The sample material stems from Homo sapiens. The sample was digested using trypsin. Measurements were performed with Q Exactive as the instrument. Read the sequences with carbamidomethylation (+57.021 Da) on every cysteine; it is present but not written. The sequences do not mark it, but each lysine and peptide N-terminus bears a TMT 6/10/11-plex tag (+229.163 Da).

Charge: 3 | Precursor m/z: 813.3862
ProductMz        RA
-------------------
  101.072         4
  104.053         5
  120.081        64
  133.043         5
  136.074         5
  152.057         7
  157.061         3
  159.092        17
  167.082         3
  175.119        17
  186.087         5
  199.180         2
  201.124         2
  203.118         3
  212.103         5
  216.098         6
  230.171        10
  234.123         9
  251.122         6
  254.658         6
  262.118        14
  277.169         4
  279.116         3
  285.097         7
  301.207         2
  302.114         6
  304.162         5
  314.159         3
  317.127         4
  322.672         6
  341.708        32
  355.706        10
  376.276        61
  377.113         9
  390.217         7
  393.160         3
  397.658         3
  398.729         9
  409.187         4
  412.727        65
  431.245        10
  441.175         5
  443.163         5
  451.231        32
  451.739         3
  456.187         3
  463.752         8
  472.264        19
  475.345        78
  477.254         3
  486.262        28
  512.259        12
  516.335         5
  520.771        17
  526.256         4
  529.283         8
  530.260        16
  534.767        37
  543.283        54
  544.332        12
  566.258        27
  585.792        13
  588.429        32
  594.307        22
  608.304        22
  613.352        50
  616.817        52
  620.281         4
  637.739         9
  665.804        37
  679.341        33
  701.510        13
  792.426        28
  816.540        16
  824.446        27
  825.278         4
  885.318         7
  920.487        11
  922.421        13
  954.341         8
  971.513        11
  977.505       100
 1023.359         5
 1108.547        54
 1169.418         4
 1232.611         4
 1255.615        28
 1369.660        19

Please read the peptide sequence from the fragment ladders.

The precursor m/z of 813.3862 at charge 3+ translates to a neutral mass of 2437.137 Da.

Beginning at water plus a proton (19.018), read the y ions from the C-terminus:
y1 175.119: +156.101 = R
y2 304.162: +129.043 = E
y3 451.231: +147.069 = F
y4 566.258: +115.027 = D
y5 679.341: +113.083 = L/I
y6 792.426: +113.085 = L/I
y7 920.487: +128.061 = Q
y8 977.505: +57.018 = G
y9 1108.547: +131.042 = M
y10 1255.615: +147.068 = F
y11 1369.660: +114.045 = N
The gap from the last y ion to the whole peptide (MH+) is 1068.48, which corresponds to a gap (residues unknown)

b ladder from the N-terminus, baseline proton = 1.007:
b2 431.245: +430.238 = a gap that could be N + S, after taking off the terminal +229.16
b3 544.332: +113.087 = L/I
b? 922.421: +378.089 = a gap (residues unknown)

Between the cleavages of b 922.421 and y 1369.660, by the precursor mass: 147.07 = F

That gives <430.238>L<378.089>FNFMGQLLDFER; these steps do not settle the rest. Any L could be I.

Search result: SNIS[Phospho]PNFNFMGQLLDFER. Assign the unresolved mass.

430.238 = [TMT6plex]-SN (calculated 430.238)
378.089 = S[Phospho]PN (calculated 378.094)
Total: 2437.134 Da calculated, 2437.137 Da from the precursor.

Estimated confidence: 99%
Fragment ions:
101.072 → immonium Q
104.053 → immonium M
120.081 → immonium F
175.119 → y_1
230.171 → tag ion
304.162 → y_2
317.127 → internal MGQ
393.160 → internal NFM
409.187 → internal FNF
431.245 → b_2
451.231 → y_3
451.739 → y_7-18^2+
516.335 → a_3
544.332 → b_3
566.258 → y_4
613.352 → b_4-98
620.281 → internal PNFNF
679.341 → y_5
792.426 → y_6
824.446 → b_6-98
920.487 → y_7
922.421 → b_6
971.513 → b_7-98
977.505 → y_8
1108.547 → y_9
1255.615 → y_10
1369.660 → y_11